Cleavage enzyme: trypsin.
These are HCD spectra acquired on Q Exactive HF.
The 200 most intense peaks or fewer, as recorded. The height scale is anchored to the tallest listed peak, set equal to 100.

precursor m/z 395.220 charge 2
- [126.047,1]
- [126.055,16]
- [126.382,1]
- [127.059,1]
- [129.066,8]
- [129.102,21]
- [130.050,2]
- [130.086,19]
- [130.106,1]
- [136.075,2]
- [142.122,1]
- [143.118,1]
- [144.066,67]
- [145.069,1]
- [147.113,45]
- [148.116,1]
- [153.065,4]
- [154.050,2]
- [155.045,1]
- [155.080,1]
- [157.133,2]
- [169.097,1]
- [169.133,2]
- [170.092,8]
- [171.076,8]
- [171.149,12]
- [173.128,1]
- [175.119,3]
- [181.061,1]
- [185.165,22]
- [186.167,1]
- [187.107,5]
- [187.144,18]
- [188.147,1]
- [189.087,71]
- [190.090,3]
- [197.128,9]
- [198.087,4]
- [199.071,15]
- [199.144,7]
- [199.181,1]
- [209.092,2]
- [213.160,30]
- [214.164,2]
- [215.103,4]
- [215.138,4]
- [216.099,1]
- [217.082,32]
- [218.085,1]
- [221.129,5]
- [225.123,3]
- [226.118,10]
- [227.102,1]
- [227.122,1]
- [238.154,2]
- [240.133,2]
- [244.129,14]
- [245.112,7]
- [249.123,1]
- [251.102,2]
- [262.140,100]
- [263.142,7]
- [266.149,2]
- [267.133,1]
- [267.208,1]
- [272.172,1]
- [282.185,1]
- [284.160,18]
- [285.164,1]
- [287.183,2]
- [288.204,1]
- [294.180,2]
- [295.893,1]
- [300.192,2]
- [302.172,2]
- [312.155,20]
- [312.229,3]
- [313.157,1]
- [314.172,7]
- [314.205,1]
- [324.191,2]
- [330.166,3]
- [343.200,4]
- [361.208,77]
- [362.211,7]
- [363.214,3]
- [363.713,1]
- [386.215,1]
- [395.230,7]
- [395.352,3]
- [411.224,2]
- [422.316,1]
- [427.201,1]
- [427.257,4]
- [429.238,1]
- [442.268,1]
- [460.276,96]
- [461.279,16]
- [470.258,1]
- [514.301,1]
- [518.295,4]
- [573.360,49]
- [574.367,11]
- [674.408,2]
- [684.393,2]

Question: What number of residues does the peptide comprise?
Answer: The peptide has 7 residues.

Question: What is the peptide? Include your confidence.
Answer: DTIVVDK
Probability: 0.99

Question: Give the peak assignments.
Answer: 129.102 [y1-H2O+], 130.086 [y1-NH3+], 130.106 [y1-H2O+ isotope], 147.113 [y1+], 148.116 [y1+ isotope], 171.149 [internal VV-CO], 185.165 [internal IV-CO], 186.167 [internal IV-CO isotope], 187.107 [internal VD-CO], 187.144 [internal TI-CO], 188.147 [internal TI-CO isotope], 189.087 [a2+], 190.090 [a2+ isotope], 197.128 [internal TI-H2O], 199.071 [b2-H2O+], 199.144 [internal VV], 213.160 [internal IV], 214.164 [internal IV isotope], 215.103 [internal VD], 215.138 [internal TI], 217.082 [b2+], 218.085 [b2+ isotope], 244.129 [y2-H2O+], 245.112 [y2-NH3+], 262.140 [y2+], 263.142 [y2+ isotope], 287.183 [y5++], 302.172 [a3+], 312.155 [b3-H2O+], 312.229 [internal IVV], 313.157 [b3-H2O+ isotope], 314.172 [internal VVD], 314.205 [internal TIV], 330.166 [b3+], 343.200 [y3-H2O+], 361.208 [y3+], 362.211 [y3+ isotope], 363.214 [y3+ 2nd isotope], 386.215 [parent-H2O++], 411.224 [b4-H2O+], 427.257 [internal IVVD], 429.238 [b4+], 442.268 [y4-H2O+], 460.276 [y4+], 461.279 [y4+ isotope], 573.360 [y5+], 574.367 [y5+ isotope], 674.408 [y6+]